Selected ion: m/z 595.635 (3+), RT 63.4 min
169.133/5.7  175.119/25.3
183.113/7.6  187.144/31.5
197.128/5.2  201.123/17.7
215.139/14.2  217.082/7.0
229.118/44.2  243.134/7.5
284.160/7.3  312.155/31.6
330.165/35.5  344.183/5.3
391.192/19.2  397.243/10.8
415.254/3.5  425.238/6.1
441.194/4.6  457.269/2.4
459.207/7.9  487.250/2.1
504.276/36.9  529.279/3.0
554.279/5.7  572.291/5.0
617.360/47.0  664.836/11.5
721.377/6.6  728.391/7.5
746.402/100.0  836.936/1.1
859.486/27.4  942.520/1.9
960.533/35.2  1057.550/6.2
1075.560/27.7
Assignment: [+42.0106]-ATEIGSPPRFFHMPR
Reliability: toss-up
Measured neutral mass: 1783.883 Da
Interpreted peaks:
169.133/5.7 [?]  175.119/25.3 [y1]
183.113/7.6 [?]  187.144/31.5 [?]
197.128/5.2 [?]  201.123/17.7 [?]
215.139/14.2 [?]  217.082/7.0 [?]
229.118/44.2 [?]  243.134/7.5 [?]
284.160/7.3 [?]  312.155/31.6 [?]
330.165/35.5 [?]  344.183/5.3 [?]
391.192/19.2 [?]  397.243/10.8 [?]
415.254/3.5 [?]  425.238/6.1 [?]
441.194/4.6 [?]  457.269/2.4 [?]
459.207/7.9 [?]  487.250/2.1 [y7-NH3^2+]
504.276/36.9 [?]  529.279/3.0 [?]
554.279/5.7 [?]  572.291/5.0 [?]
617.360/47.0 [?]  664.836/11.5 [y11^2+]
721.377/6.6 [y12^2+]  728.391/7.5 [?]
746.402/100.0 [?]  836.936/1.1 [?]
859.486/27.4 [?]  942.520/1.9 [?]
960.533/35.2 [?]  1057.550/6.2 [?]
1075.560/27.7 [?]
Another precursor seems to contribute: IDTIEIITDR/2 at m/z 594.83, with 229.12: b2; 330.17: b3; 391.19: y3; 504.28: y4; 572.29: b5; 617.36: y5; 746.40: y6; 859.49: y7; 960.53: y8; 1075.56: y9

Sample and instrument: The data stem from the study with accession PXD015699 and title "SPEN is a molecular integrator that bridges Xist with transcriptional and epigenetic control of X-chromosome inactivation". Taxon: Mus musculus. The sample: material: nuclear extract; extract: GFP-trap immunoprecipitate. The digesting enzyme was trypsin. Fragment spectra were generated by HCD and measured on Q Exactive HF-X.